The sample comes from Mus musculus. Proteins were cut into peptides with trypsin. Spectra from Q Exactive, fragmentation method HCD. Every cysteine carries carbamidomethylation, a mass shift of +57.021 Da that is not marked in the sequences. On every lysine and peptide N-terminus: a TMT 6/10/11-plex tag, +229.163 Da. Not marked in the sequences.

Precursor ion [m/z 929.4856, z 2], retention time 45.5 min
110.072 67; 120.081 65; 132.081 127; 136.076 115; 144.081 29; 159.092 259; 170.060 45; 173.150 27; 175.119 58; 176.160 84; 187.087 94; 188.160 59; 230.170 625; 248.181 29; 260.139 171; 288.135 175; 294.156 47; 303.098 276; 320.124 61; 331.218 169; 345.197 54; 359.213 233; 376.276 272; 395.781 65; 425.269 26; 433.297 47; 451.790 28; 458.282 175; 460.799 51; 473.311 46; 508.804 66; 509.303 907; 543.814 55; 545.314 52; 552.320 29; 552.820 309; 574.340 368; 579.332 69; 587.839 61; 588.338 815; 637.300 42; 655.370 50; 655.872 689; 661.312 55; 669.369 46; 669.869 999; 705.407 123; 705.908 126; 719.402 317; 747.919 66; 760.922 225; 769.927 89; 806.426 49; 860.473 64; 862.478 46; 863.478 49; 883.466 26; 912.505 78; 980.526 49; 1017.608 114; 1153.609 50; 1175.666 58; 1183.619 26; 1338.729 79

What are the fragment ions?
y2 +WD at 320.124 | b1 +E at 359.213 | b2 +V at 458.282 | b3 +S at 545.314 | b5 +KD at 1017.608 | b6 2+ +S at 552.820 | b7 +A at 1175.666 | b7 2+ at 588.338 | b8 +Y at 1338.729 | b8 2+ at 669.869 | b9 2+ +V at 719.402 | b10 2+ +T at 769.927 | b6-H2O 2+ at 543.814 | b7-H2O 2+ at 579.332 | b10-H2O 2+ at 760.922 | a1 at 331.218 | int(TW-CO) at 260.139 | int(TW) at 288.135 | immonium Y at 136.076 | immonium W at 159.092 | cleaved tag at 230.170

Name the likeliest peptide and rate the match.
1) EVSKDSAYVTWD [0.99]